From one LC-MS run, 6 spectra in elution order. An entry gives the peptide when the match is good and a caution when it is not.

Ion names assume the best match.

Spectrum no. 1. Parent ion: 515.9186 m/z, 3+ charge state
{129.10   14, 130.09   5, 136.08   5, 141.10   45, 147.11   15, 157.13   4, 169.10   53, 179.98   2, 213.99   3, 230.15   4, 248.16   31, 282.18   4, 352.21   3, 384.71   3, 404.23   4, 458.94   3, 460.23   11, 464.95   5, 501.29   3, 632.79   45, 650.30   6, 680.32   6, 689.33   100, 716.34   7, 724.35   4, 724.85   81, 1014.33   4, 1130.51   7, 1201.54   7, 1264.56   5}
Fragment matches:
147.11  y1 +K
248.16  y2 +T
460.23  y7^2+
1264.56  y10 +SEE
632.79  y10^2+
689.33  y11^2+ +L
724.85  y12^2+ +A
169.10  b2 +PA
282.18  b3 +L
129.10  y1-H2O
130.09  y1-NH3
230.15  y2-H2O
680.32  y11-H2O^2+
716.34  y12-NH3^2+
141.10  a2
Peptide call: PALSEEERQEQ(+0.98)TK
Est. probability: 0.65
Other candidates: PALSEEERQ(+0.98)EQTK 0.30
The peaks do not settle the modification site.

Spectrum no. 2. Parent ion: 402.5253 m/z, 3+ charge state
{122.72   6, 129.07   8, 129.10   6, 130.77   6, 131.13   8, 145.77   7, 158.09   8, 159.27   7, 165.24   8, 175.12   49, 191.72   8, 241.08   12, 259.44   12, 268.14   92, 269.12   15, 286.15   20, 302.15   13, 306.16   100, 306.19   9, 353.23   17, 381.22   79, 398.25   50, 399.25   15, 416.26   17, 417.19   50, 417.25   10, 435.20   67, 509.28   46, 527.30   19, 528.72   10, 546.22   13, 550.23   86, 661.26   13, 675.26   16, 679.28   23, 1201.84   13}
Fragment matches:
175.12  y1 +R
306.16  y2 +M
435.20  y3 +E
550.23  y4 +D
679.28  y5 +E
286.15  b2 +Q(+0.98)R
527.30  b4 +LQ
158.09  y1-NH3
417.19  y3-H2O
661.26  y5-H2O
268.14  b2-H2O
269.12  b2-NH3
381.22  b3-H2O
509.28  b4-H2O
398.25  internal RLQ
Peptide call: Q(+0.98)RLQEDEMR
Est. probability: 0.99

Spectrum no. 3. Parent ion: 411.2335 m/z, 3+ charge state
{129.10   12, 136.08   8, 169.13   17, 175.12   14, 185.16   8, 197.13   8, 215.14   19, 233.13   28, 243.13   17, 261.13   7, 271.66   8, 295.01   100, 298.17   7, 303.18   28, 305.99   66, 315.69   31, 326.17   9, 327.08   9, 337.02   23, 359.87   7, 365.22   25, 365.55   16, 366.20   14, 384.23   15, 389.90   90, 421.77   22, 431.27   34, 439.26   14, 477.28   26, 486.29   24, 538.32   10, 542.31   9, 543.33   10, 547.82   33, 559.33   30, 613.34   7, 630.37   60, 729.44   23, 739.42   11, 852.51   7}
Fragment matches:
175.12  y1 +R
303.18  y2 +Q
431.27  y3 +K
559.33  y4 +Q
630.37  y5 +A
315.69  y5^2+
729.44  y6 +V
365.22  y6^2+
421.77  y7^2+ +L
486.29  y8^2+ +E
261.13  b2 +M(+15.99)L
542.31  y4-NH3
271.66  y4-NH3^2+
613.34  y5-NH3
477.28  y8-H2O^2+
197.13  b2-CH4SO
326.17  b3-CH4SO
439.26  b4-CH4SO
538.32  b5-CH4SO
233.13  a2
389.90  precursor-CH4SO^3+
215.14  internal LE-CO
243.13  internal LE
Peptide call: M(+15.99)LELVAQKQR
Est. probability: 0.99

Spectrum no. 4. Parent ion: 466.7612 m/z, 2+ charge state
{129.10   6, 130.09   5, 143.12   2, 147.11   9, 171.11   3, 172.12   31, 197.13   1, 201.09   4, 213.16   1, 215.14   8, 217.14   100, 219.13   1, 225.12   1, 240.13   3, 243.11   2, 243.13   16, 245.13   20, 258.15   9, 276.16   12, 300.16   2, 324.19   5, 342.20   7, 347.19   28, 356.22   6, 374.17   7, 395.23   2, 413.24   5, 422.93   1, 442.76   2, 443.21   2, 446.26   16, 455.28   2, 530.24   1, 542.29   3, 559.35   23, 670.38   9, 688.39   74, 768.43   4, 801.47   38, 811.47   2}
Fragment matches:
147.11  y1 +K
276.16  y2 +Q(+0.98)
347.19  y3 +A
446.26  y4 +V
559.35  y5 +L
688.39  y6 +E
801.47  y7 +L
245.13  b2 +ML
374.17  b3 +E
129.10  y1-H2O
130.09  y1-NH3
258.15  y2-H2O
670.38  y6-H2O
217.14  a2
143.12  internal VA-CO
171.11  internal VA
201.09  internal AQ(+0.98)
213.16  internal LV
215.14  internal LE-CO
225.12  internal LE-H2O
243.13  internal LE
300.16  internal VAQ(+0.98)
324.19  internal ELV-H2O
342.20  internal ELV
356.22  internal LEL
413.24  internal ELVA
455.28  internal LELV
Peptide call: MLELVAQ(+0.98)K
Est. probability: 0.99

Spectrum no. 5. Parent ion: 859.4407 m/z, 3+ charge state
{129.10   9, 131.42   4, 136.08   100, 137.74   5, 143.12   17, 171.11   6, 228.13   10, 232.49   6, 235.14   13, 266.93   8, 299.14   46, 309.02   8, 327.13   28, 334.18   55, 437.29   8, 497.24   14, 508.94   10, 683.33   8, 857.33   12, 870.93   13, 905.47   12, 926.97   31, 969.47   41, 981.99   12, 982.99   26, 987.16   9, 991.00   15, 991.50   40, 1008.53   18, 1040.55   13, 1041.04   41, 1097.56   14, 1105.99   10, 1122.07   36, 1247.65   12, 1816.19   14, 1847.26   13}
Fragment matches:
969.47  y8
1097.56  y9 +K
926.97  y16^2+
991.00  y17^2+ +Q
1040.55  y18^2+ +V
1122.07  y19^2+ +Y
171.11  b2 +GI
334.18  b3 +Y
497.24  b4 +Y
991.50  b17^2+
129.10  y1-H2O
905.47  y8-CH4SO
981.99  y17-H2O^2+
1008.53  y18-CH4SO^2+
982.99  b17-NH3^2+
143.12  a2
228.13  internal VQ
299.14  internal YY-CO
327.13  internal YY
136.08  imm(Y)
Peptide call: GIYYVQLEDDIVAKPNYLSTM(+15.99)K
Est. probability: 0.90

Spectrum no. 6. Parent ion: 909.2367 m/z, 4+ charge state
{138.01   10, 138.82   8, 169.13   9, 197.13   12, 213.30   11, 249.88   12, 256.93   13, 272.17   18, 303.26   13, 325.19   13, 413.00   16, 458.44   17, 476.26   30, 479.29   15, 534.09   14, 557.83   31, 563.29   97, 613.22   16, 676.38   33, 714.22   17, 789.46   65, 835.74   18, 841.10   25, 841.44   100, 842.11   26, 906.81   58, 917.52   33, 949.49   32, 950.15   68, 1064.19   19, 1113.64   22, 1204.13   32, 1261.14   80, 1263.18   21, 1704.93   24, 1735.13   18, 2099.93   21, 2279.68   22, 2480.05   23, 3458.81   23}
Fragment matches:
272.17  y2 +PR
476.26  y4 +GF
563.29  y5 +S
676.38  y6 +L
789.46  y7 +L
917.52  y8 +Q
1113.64  y10 +PV
1261.14  b23^2+
841.10  b23^3+
325.19  internal PVQ
Peptide call: EQLAAVRLYVELHRGEELGGGQDPVQLLSGFPR
Est. probability: 0.60

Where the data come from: Sample source (organism): Homo sapiens. The proteins underwent trypsin digestion. MS2 fragmentation method: HCD.